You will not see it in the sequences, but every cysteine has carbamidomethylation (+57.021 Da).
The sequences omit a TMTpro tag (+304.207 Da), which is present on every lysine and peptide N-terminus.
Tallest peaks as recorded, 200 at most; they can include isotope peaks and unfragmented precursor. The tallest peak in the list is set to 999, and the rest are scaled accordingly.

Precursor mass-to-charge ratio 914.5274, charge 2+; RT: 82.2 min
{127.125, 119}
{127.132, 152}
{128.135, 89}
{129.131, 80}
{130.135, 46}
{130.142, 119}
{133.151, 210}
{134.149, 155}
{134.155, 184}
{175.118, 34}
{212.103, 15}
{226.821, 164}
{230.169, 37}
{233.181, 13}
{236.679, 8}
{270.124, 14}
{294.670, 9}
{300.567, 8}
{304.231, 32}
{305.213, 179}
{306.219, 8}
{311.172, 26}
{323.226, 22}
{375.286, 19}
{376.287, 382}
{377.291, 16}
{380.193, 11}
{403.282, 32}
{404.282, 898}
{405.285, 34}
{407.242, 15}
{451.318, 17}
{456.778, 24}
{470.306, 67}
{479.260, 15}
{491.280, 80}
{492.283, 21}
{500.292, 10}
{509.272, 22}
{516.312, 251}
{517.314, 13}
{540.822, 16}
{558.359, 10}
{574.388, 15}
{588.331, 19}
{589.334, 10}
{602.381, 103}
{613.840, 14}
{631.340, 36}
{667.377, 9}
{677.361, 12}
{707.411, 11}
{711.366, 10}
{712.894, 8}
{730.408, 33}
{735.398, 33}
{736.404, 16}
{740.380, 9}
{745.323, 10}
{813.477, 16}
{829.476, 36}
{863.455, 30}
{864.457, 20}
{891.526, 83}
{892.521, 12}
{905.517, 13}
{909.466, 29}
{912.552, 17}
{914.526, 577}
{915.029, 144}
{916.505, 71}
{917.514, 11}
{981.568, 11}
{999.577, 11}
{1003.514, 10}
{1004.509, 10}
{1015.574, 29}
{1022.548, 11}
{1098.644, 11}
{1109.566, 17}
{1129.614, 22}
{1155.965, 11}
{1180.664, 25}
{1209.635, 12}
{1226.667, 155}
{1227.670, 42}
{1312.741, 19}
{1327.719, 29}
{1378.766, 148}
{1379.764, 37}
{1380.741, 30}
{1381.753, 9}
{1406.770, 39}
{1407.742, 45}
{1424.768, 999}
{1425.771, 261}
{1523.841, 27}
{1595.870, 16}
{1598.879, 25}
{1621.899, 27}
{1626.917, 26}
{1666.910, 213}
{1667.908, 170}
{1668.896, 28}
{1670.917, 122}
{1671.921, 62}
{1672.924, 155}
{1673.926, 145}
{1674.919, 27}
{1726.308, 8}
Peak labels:
m/z 175.118: y1+ +R
m/z 516.312: y4+ +LT(fo)V
m/z 631.340: y5+ +D
m/z 730.408: y6+ +V
m/z 829.476: y7+ +V
m/z 916.505: y8+ +S
m/z 1015.574: y9+ +V
m/z 1129.614: y10+ +N
m/z 1226.667: y11+ +P
m/z 613.840: y11++
m/z 1327.719: y12+ +T
m/z 1424.768: y13+ +P
m/z 712.894: y13++
m/z 404.282: b1+ +V
m/z 602.381: b3+ +PT
m/z 813.477: b5+ +PN
m/z 912.552: b6+ +V
m/z 999.577: b7+ +S
m/z 1098.644: b8+ +V
m/z 1312.741: b10+ +VD
m/z 1209.635: y11-NH3+
m/z 1406.770: y13-H2O+
m/z 1407.742: y13-NH3+
m/z 981.568: b7-H2O+
m/z 376.287: a1+
m/z 574.388: a3+
m/z 905.517: precursor-H2O++
m/z 914.526: precursor++
m/z 212.103: internal PN
m/z 311.172: internal PNV
m/z 509.272: internal PTPNV
m/z 305.213: cleaved tag
m/z 127.125: reporter ion
m/z 127.132: reporter ion
m/z 128.135: reporter ion
m/z 129.131: reporter ion
m/z 130.135: reporter ion
m/z 130.142: reporter ion
m/z 133.151: reporter ion
m/z 134.149: reporter ion
m/z 134.155: reporter ion
m/z 306.219: cleaved tag isotope
m/z 377.291: a1+ isotope
m/z 405.285: b1+ isotope
m/z 517.314: y4+ isotope
m/z 915.029: precursor++ isotope
m/z 917.514: y8+ isotope
m/z 1227.670: y11+ isotope
m/z 1425.771: y13+ isotope
Rank 1: VPTPNVSVVDLT(fo)VR
Confidence: 85%
Competing matches: none of these [15%]
Calculated mass: 1827.0427 Da; Bond coverage: 11 of 13; Observed mass: 1827.040 Da; Stretches of unproven order: L11-V13

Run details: The enzyme used for digestion was trypsin. Acquired on Orbitrap Fusion Lumos.